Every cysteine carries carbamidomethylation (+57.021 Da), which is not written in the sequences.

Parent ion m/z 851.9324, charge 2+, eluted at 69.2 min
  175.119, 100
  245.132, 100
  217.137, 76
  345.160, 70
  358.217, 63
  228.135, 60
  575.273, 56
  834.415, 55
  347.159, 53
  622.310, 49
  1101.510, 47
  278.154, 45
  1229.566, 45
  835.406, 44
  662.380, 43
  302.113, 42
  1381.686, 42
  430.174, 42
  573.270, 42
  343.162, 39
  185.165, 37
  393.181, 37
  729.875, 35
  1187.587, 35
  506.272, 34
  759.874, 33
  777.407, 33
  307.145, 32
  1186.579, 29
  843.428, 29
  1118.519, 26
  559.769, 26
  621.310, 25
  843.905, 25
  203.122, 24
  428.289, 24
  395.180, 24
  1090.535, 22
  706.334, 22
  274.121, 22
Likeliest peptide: MILVGAPEDDRYPAR [confident, 99%]
Elemental formula: C74H119N21O23S | Precursor mass error: -0.3 ppm | Backbone bonds with an ion: 7 of 14 | Observed mass: 1701.850 Da
What each peak is:
  175.119 y1
  217.137 a2
  228.135 int VGA
  245.132 b2
  358.217 b3
  506.272 y4
  559.769 y9²⁺
  662.380 y5
  729.875 y13²⁺
  777.407 y6
  843.428 prec-NH3²⁺
  1101.510 y9-NH3
  1118.519 y9
  1229.566 y11-NH3

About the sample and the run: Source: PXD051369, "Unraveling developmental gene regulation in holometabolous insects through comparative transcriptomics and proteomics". Taxonomy: Bombyx mori. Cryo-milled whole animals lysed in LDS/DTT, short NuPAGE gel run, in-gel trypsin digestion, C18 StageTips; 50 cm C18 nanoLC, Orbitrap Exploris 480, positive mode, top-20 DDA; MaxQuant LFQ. Recorded for this sample: material: whole animal; time: pupa, day 3 post-pupation; stage: pupa. Digestion enzyme: trypsin. Which instrument and fragmentation? Orbitrap Exploris 480 and HCD.